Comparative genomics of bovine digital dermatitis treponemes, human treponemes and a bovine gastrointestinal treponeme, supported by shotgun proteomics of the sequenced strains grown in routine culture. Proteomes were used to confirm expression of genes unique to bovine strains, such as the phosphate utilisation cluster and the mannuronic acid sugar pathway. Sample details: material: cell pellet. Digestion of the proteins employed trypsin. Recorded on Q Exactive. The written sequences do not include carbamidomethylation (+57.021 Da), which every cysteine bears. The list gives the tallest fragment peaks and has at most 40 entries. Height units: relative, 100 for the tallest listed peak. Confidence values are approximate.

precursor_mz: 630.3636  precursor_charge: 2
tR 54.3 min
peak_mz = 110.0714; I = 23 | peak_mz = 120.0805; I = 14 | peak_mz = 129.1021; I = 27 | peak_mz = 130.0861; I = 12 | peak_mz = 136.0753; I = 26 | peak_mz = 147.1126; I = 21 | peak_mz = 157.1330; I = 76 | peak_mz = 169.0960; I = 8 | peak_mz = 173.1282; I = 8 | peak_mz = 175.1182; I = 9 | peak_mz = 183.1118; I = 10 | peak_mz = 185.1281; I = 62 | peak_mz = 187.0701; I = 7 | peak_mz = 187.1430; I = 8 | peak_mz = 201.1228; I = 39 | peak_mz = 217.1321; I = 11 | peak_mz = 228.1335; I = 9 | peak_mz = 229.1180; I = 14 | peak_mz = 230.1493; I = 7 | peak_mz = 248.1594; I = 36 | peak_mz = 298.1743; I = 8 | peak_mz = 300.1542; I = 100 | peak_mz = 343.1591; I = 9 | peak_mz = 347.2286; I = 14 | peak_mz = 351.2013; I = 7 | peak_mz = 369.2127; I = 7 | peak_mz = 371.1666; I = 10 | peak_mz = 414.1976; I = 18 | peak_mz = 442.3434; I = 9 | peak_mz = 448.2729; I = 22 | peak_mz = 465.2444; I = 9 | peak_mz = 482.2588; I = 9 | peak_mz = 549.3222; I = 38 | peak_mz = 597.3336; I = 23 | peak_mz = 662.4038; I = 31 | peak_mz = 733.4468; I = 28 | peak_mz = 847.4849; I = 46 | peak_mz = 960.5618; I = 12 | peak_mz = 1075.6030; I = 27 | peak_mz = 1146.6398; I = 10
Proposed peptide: LADLNALTTVTK
Match confidence: very high, 99%
Theoretical neutral mass: 1258.7133 Da | Precursor mass error: -0.5 ppm | Bond coverage: 11 of 11 | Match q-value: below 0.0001 | Protein match: Guanylate cyclase domain-containing protein (HMPREF9195_01844, A0AA87TEE1) | Location: 194-205 | Precursor neutral mass: 1258.713 Da
Fragment matches:
peak_mz = 110.0714; I = 23; label = none | peak_mz = 120.0805; I = 14; label = none | peak_mz = 129.1021; I = 27; label = y1-H2O | peak_mz = 130.0861; I = 12; label = y1-NH3 | peak_mz = 136.0753; I = 26; label = none | peak_mz = 147.1126; I = 21; label = y1 | peak_mz = 157.1330; I = 76; label = a2 | peak_mz = 169.0960; I = 8; label = none | peak_mz = 173.1282; I = 8; label = internal TV-CO | peak_mz = 175.1182; I = 9; label = none | peak_mz = 183.1118; I = 10; label = internal TV-H2O | peak_mz = 185.1281; I = 62; label = b2 | peak_mz = 187.0701; I = 7; label = internal AD | peak_mz = 187.1430; I = 8; label = none | peak_mz = 201.1228; I = 39; label = internal TV | peak_mz = 217.1321; I = 11; label = none | peak_mz = 228.1335; I = 9; label = internal LN | peak_mz = 229.1180; I = 14; label = internal DL | peak_mz = 230.1493; I = 7; label = y2-H2O | peak_mz = 248.1594; I = 36; label = y2 | peak_mz = 298.1743; I = 8; label = none | peak_mz = 300.1542; I = 100; label = b3 | peak_mz = 343.1591; I = 9; label = internal DLN | peak_mz = 347.2286; I = 14; label = y3 | peak_mz = 351.2013; I = 7; label = none | peak_mz = 369.2127; I = 7; label = none | peak_mz = 371.1666; I = 10; label = none | peak_mz = 414.1976; I = 18; label = internal ADLN | peak_mz = 442.3434; I = 9; label = none | peak_mz = 448.2729; I = 22; label = y4 | peak_mz = 465.2444; I = 9; label = none | peak_mz = 482.2588; I = 9; label = none | peak_mz = 549.3222; I = 38; label = y5 | peak_mz = 597.3336; I = 23; label = none | peak_mz = 662.4038; I = 31; label = y6 | peak_mz = 733.4468; I = 28; label = y7 | peak_mz = 847.4849; I = 46; label = y8 | peak_mz = 960.5618; I = 12; label = y9 | peak_mz = 1075.6030; I = 27; label = y10 | peak_mz = 1146.6398; I = 10; label = y11